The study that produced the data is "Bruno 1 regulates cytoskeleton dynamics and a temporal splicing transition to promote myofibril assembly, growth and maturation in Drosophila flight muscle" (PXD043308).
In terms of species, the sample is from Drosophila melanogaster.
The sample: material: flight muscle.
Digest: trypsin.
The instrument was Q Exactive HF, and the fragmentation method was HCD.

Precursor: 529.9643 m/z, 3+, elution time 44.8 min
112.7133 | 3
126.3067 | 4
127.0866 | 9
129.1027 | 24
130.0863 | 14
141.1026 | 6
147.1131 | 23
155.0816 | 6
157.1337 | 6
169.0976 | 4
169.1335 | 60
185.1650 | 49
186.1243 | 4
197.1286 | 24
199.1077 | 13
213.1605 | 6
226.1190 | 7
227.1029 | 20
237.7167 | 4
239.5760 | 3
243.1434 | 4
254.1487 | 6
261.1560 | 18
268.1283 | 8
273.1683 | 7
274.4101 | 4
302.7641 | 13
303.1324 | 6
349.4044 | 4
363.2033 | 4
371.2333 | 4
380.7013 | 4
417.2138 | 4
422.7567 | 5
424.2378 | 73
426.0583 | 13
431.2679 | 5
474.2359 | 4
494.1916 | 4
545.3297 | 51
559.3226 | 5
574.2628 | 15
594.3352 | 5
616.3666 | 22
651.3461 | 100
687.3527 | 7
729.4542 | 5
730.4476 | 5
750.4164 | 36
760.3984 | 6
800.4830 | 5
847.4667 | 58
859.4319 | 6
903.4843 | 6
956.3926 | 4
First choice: MQK[+57.0215]EITALAPSTIK [0.40]; or [+57.0215]-MQKEITALAPSTIK [0.30]; or MQKE[+57.0215]ITALAPSTIK [0.05]; or none of these [0.25]
Annotated peaks (best match):
- y1-H2O, 129.1027
- y1-NH3, 130.0863
- y1, 147.1131
- y5(2+), 273.1683
- y5, 545.3297
- b4, 574.2628
- y6, 616.3666
- b5, 687.3527
- y7, 729.4542
- y8, 800.4830
- b7, 859.4319